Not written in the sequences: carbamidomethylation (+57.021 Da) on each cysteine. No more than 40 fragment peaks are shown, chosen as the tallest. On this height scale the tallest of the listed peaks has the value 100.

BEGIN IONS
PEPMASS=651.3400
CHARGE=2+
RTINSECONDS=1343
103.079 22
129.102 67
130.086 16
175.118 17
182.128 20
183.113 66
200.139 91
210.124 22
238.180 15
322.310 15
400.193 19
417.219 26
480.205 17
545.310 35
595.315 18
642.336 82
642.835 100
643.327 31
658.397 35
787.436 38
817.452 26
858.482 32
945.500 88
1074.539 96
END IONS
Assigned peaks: y1 = 175.118 | y3 = 417.219 | y4 = 545.310 | y5 = 658.397 | y6 = 787.436 | y7 = 858.482 | y8 = 945.500 | y9 = 1074.539 | y3-NH3 = 400.193 | b2-H2O = 210.124 | a2 = 200.139 | parent-H2O++ = 642.336 | parent-NH3++ = 642.835
Top hit: QVESAELKNQR, probability 90%
Mods: none
Theoretical neutral mass: 1300.6735 Da
Precursor error: -6.2 ppm
Matched intensity: 68%
Protein: Mitotic spindle assembly checkpoint protein MAD1 (MAD1L1, Q9Y6D9)
Taxon: Homo sapiens
Neutral mass: 1300.665 Da

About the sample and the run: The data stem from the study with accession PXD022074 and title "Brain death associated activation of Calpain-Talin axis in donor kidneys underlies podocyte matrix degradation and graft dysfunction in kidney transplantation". Sampled organism(s): Homo sapiens. Experimental condition: run type: fraction series; material: kidney cortex biopsy, pooled; fraction: gel slice 09. Cleavage enzyme: trypsin. Instrument for these spectra: Q Exactive HF.